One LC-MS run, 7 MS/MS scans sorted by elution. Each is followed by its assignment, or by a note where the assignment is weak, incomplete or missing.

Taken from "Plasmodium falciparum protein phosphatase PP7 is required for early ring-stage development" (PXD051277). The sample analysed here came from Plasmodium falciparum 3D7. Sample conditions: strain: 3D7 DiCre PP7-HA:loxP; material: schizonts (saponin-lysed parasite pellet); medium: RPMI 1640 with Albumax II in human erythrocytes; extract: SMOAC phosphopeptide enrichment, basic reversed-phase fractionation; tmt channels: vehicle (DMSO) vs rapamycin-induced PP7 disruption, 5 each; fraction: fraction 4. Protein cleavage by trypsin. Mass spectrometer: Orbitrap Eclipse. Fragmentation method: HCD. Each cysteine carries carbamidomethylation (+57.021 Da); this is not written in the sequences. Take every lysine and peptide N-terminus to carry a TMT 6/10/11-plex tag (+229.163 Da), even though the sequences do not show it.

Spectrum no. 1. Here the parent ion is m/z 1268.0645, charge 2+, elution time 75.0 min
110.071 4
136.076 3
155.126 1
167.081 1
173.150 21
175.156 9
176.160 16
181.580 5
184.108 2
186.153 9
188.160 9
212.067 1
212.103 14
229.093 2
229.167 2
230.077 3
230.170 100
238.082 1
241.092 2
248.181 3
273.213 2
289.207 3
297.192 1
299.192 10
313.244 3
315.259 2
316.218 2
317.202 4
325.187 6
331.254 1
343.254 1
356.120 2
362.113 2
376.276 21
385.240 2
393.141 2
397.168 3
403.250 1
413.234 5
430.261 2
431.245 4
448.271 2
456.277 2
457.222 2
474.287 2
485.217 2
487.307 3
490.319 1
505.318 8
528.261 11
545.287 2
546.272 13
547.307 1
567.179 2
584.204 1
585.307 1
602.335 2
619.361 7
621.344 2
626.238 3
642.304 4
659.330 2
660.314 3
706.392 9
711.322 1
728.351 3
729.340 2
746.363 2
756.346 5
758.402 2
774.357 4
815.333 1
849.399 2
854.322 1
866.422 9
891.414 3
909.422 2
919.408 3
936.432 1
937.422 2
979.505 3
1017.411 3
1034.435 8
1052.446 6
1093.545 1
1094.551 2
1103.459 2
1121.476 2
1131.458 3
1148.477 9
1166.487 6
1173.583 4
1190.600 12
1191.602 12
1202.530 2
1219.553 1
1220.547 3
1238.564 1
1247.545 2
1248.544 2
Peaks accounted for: 376.276 [y1 +K], 505.318 [y2 +E], 619.361 [y3 +N], 706.392 [y4 +S], 866.422 [y5 +C], 979.505 [y6 +I], 1093.545 [y7 +N], 1190.600 [y8 +P], 397.168 [b1 +S[Phospho]], 626.238 [b3 +ND], 854.322 [b5 +NN], 487.307 [y2-H2O], 602.335 [y3-NH3], 849.399 [y5-NH3], 1173.583 [y8-NH3], 413.234 [b2-H3PO4], 528.261 [b3-H3PO4], 642.304 [b4-H3PO4], 756.346 [b5-H3PO4], 919.408 [b6-H3PO4], 1034.435 [b7-H3PO4], 1148.477 [b8-H3PO4], 1247.545 [b9-H3PO4], 325.187 [int PNI], 362.113 [int CSN], 393.141 [int NYD], 485.217 [int PNIC], 136.076 [imm Y], 230.170 [cleaved tag], 1094.551 [y7 M+1], 1191.602 [y8 M+1], 1248.544 [b9-H3PO4 M+1]
Proposed sequence: S[Phospho]NDNNYDNVPNICSNEK
Reliability: firm
PTMs: phosphorylation on S1
Formula: C95[13C]8H162N27[15N]2O41PS
Share of listed intensity explained: 53%
From protein: Uncharacterized protein (PF3D7_0706500, C0H4L6)
Location: 757-773
Precursor neutral mass: 2534.114 Da
Residues the ladder does not order: N2-D3, Y6-V9

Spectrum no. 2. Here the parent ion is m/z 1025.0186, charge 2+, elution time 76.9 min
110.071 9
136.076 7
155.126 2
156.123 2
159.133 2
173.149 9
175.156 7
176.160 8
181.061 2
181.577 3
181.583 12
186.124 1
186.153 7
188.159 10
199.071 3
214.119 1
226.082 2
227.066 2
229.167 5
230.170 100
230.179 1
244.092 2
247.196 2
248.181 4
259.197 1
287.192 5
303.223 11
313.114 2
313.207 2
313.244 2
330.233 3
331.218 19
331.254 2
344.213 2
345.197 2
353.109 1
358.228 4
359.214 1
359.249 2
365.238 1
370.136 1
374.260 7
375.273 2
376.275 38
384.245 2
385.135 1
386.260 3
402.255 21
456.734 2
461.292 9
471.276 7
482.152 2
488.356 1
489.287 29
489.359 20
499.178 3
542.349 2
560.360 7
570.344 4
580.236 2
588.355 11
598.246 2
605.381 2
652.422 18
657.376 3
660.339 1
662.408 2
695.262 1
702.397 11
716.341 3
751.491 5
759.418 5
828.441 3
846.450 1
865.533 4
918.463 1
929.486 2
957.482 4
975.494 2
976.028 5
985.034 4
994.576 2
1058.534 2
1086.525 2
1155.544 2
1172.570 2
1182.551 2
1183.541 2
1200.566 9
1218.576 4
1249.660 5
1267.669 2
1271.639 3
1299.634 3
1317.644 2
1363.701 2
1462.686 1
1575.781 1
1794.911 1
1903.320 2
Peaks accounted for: 376.275 [y1 +K], 489.359 [y2 +L], 652.422 [y3 +Y], 751.491 [y4 +V], 865.533 [y5 +N], 994.576 [y6 +E], 331.218 [b1 +T], 402.255 [b2 +A], 489.287 [b3 +S], 588.355 [b4 +V], 702.397 [b5 +N], 759.418 [b6 +G], 359.249 [y1-NH3], 1249.660 [y9-H3PO4], 1363.701 [y10-H3PO4], 384.245 [b2-H2O], 471.276 [b3-H2O], 570.344 [b4-H2O], 828.441 [b7-H3PO4], 957.482 [b8-H3PO4], 1086.525 [b9-H3PO4], 1200.566 [b10-H3PO4], 1299.634 [b11-H3PO4], 1575.781 [b13-H3PO4], 303.223 [a1], 374.260 [a2], 461.292 [a3], 560.360 [a4], 976.028 [parent-H3PO4^2], 186.124 [int VN-CO], 214.119 [int VN], 226.082 [int EN-H2O], 244.092 [int EN], 136.076 [imm Y], 230.170 [cleaved tag]
Proposed sequence: TASVNGS[Phospho]EENVYLK
Reliability: firm
PTMs: phosphorylation on S7
Formula: C80[13C]8H144N19[15N]2O32P
Share of listed intensity explained: 67%
From protein: Uncharacterized protein (PF3D7_1140400, Q8IHW1)
Location: 11-24
Precursor neutral mass: 2048.023 Da
Residues the ladder does not order: S7-E8

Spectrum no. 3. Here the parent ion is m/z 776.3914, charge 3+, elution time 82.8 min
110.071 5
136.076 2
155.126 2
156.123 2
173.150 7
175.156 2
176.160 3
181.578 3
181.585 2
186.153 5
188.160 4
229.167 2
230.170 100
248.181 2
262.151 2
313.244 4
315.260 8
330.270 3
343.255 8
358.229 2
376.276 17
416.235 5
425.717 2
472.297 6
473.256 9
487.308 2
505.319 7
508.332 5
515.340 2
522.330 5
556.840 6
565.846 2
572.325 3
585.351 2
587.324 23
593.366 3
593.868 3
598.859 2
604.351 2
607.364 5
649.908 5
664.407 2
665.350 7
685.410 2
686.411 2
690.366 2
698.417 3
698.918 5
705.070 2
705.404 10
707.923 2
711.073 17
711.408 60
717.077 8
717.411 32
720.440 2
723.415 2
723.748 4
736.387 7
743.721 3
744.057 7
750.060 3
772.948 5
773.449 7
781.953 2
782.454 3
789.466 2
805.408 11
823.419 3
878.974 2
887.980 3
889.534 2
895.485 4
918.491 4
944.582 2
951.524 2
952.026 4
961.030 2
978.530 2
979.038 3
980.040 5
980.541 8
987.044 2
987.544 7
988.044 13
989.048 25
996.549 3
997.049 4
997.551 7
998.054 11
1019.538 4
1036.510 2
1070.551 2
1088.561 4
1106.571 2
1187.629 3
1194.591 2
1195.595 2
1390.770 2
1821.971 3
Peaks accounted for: 376.276 [y1 +K], 505.319 [y2 +E], 665.350 [y3 +C], 736.387 [y4 +A], 343.255 [b1 +I], 472.297 [b2 +E], 587.324 [b3 +D], 944.582 [b4 +K], 522.330 [b5^2 +V], 487.308 [y2-H2O], 805.408 [y5-H3PO4], 918.491 [y6-H3PO4], 1019.538 [y7-H3PO4], 556.840 [b6-H3PO4^2], 607.364 [b7-H3PO4^2], 315.260 [a1], 230.170 [cleaved tag]
Proposed sequence: IEDKVS[Phospho]TIS[Phospho]ACEK
Reliability: good
Also possible: IEDKVS[Phospho]T[Phospho]ISACEK [speculative]
Same sequence; the site is what is uncertain.
PTMs: phosphorylation on S6 and phosphorylation on S9
Formula: C85[13C]12H168N19[15N]3O36P2S
Share of listed intensity explained: 34%
From protein: Uncharacterized protein (PF3D7_1435600, Q8ILA8)
Location: 837-849
Precursor neutral mass: 2326.152 Da
Residues the ladder does not order: S6-S9

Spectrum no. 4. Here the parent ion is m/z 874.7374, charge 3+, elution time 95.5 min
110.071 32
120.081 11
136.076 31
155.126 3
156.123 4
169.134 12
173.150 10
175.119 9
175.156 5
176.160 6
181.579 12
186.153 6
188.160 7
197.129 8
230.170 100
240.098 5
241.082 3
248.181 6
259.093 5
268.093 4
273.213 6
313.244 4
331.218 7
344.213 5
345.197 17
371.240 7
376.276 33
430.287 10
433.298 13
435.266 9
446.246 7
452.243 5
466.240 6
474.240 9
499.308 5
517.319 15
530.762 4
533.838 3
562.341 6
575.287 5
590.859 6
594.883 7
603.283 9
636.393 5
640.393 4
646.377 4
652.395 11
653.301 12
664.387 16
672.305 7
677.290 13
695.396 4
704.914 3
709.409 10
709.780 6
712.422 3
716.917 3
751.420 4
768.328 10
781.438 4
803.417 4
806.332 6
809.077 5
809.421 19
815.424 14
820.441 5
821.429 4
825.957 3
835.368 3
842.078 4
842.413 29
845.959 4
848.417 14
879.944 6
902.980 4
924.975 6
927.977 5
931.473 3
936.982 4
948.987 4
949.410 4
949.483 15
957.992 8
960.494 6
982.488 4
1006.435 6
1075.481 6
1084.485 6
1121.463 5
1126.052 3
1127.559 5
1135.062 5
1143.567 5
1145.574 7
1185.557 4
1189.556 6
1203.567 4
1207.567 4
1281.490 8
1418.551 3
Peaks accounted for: 376.276 [y1 +K], 433.298 [y2 +G], 562.341 [y3 +E], 709.409 [y4 +F], 533.838 [y5^2 +K], 590.859 [y6^2 +N], 640.393 [y7^2 +V], 704.914 [y8^2 +E], 345.197 [b1 +D], 474.240 [b2 +E], 603.283 [b3 +E], 672.305 [b4-H3PO4], 835.368 [b5-H3PO4], 949.410 [b6-H3PO4], 446.246 [a2], 575.287 [a3], 842.078 [parent-H3PO4^3], 120.081 [imm F], 136.076 [imm Y], 230.170 [cleaved tag]
Proposed sequence: DEES[Phospho]YNS[Phospho]EVNKFEGK
Reliability: firm
PTMs: phosphorylation on S4 and phosphorylation on S7
Formula: C99[13C]12H173N22[15N]3O43P2
Share of listed intensity explained: 33%
From protein: Coatomer alpha subunit, putative (PF3D7_0606700, C6KSR5)
Location: 1149-1163
Precursor neutral mass: 2621.190 Da
Residues the ladder does not order: S4-S7

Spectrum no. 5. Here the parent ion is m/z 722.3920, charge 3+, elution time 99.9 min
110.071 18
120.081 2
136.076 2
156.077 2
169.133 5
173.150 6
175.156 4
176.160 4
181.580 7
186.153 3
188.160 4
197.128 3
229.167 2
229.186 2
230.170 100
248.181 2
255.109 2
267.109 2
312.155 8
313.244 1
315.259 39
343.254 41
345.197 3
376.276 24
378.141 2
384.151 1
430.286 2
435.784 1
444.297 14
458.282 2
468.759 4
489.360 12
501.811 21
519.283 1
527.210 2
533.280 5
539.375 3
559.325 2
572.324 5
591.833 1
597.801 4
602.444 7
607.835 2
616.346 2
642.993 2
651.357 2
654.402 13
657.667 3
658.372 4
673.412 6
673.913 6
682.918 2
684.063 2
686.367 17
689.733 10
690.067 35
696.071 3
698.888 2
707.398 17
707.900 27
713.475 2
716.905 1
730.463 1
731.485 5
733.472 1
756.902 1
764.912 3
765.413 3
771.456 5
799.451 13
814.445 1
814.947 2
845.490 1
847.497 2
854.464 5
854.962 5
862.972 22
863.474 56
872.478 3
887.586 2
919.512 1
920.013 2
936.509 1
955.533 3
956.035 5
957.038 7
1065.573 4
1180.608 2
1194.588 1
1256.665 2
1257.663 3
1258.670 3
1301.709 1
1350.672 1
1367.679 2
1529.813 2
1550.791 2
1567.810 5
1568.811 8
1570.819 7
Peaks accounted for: 376.276 [y1 +K], 489.360 [y2 +I], 602.444 [y3 +I], 731.485 [y4 +E], 887.586 [y5 +R], 444.297 [y5^2], 501.811 [y6^2 +D], 559.325 [y7^2 +D], 616.346 [y8^2 +N], 343.254 [b1 +I], 539.375 [b3 +PV], 654.402 [b4 +D], 713.475 [y4-H2O], 435.784 [y5-NH3^2], 607.835 [y8-NH3^2], 707.398 [y10-H3PO4^2], 764.912 [y11-H3PO4^2], 814.445 [y12-H3PO4^2], 862.972 [y13-H3PO4^2], 1065.573 [b8-H3PO4], 1180.608 [b9-H3PO4], 315.259 [a1], 689.733 [parent-H3PO4^3], 312.155 [int PVD], 230.170 [cleaved tag], 707.900 [y10-H3PO4^2 M+1], 765.413 [y11-H3PO4^2 M+1], 814.947 [y12-H3PO4^2 M+1]
Proposed sequence: IPVDIS[Phospho]NDDREIIK
Reliability: firm
PTMs: phosphorylation on S6
Formula: C86[13C]8H160N21[15N]2O32P
Share of listed intensity explained: 54%
From protein: Sodium/hydrogen exchanger (PF3D7_1303500, Q8IET0)
Location: 1311-1324
Precursor neutral mass: 2164.154 Da
Residues the ladder does not order: P2-V3, I5-S6

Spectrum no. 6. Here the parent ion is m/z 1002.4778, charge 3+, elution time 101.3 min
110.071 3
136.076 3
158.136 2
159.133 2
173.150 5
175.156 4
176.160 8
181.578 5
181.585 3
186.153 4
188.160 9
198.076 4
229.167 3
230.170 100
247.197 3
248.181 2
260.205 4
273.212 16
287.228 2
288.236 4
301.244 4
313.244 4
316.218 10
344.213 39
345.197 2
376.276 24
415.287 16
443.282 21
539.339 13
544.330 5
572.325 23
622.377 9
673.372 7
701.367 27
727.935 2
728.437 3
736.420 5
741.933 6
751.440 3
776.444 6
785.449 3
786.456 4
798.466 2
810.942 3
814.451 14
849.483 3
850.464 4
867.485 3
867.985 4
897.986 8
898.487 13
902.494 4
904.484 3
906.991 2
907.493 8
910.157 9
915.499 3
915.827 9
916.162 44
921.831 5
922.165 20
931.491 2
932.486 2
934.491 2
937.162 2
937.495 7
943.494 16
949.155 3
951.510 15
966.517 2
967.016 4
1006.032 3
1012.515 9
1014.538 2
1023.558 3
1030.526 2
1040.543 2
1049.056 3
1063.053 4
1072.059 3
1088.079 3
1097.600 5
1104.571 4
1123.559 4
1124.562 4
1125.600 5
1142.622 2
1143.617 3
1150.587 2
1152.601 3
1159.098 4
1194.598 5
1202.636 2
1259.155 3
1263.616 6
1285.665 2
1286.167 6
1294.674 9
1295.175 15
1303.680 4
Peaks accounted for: 376.276 [y1 +K], 539.339 [y2 +Y], 344.213 [b1 +N], 443.282 [b2 +V], 572.325 [b3 +E], 701.367 [b4 +E], 814.451 [b5 +L], 943.494 [b6 +E], 1030.526 [b7 +S], 1143.617 [b8 +L], 622.377 [y3-CH4SO], 736.420 [y4-CH4SO], 850.464 [y5-CH4SO], 1012.515 [b7-H2O], 1125.600 [b8-H2O], 741.933 [b9-H2O^2], 785.449 [b10-H3PO4^2], 849.483 [b12-H3PO4^2], 906.991 [b13-H3PO4^2], 316.218 [a1], 415.287 [a2], 544.330 [a3], 673.372 [a4], 786.456 [a5], 915.499 [a6], 136.076 [imm Y], 230.170 [cleaved tag]
Proposed sequence: NVEELESLKS[Phospho]AGDT[Phospho]NNM[Oxidation]YK
Reliability: fair
Also possible: NVEELES[Phospho]LKSAGDT[Phospho]NNM[Oxidation]YK [speculative]
Same sequence; the site is what is uncertain.
From protein: V-type proton ATPase subunit a, putative (PF3D7_0806800, Q8IAQ8)
Location: 247-265
Precursor neutral mass: 3004.412 Da

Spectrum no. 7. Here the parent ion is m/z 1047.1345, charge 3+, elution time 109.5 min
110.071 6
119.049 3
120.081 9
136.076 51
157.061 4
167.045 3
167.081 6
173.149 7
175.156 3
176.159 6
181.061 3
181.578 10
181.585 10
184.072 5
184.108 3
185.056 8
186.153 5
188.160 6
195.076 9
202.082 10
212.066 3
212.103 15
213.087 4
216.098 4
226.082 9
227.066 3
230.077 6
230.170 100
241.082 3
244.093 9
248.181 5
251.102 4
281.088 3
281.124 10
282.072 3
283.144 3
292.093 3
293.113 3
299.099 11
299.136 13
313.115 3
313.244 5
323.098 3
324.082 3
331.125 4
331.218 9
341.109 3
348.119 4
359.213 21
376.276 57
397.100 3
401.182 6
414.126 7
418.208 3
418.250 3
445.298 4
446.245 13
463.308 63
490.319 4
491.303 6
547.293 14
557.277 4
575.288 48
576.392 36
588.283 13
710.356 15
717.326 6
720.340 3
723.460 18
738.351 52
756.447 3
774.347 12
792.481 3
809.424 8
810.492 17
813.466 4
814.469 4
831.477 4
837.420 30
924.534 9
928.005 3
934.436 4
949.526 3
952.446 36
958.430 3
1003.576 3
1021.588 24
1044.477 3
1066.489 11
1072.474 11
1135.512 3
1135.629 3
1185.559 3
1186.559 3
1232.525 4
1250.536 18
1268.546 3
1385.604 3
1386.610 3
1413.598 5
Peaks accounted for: 376.276 [y1 +K], 463.308 [y2 +S], 576.392 [y3 +L], 723.460 [y4 +F], 810.492 [y5 +S], 924.534 [y6 +N], 1021.588 [y7 +P], 1135.629 [y8 +N], 359.213 [b1 +E], 446.245 [b2 +S], 575.288 [b3 +E], 738.351 [b4 +Y], 837.420 [b5 +V], 952.446 [b6 +D], 1066.489 [b7 +N], 1268.546 [b9 +SD], 445.298 [y2-H2O], 792.481 [y5-H2O], 1003.576 [y7-H2O], 557.277 [b3-H2O], 720.340 [b4-H2O], 934.436 [b6-H2O], 1135.512 [b8-H2O], 1250.536 [b9-H2O], 1413.598 [b10-H2O], 331.218 [a1], 418.250 [a2], 547.293 [a3], 710.356 [a4], 809.424 [a5], 184.072 [int NS-H2O], 184.108 [int NP-CO], 202.082 [int NS], 212.103 [int NP], 216.098 [int NE-CO], 226.082 [int NE-H2O], 230.077 [int DN], 244.093 [int NE], 281.124 [int PNS-H2O], 293.113 [int EY], 299.136 [int PNS], 120.081 [imm F], 136.076 [imm Y], 230.170 [cleaved tag]
Proposed sequence: ESEYVDNSDYYS[Phospho]NENPNSFLSK
Reliability: tentative
Also possible: ESEYVDNS[Phospho]DYYSNENPNSFLSK [speculative]; ESEYVDNSDYY[Phospho]SNENPNSFLSK [speculative]
Same sequence; the site is what is uncertain.
From protein: Uncharacterized protein (PF3D7_1211200, Q8I5T8)
Location: 447-468
Precursor neutral mass: 3138.382 Da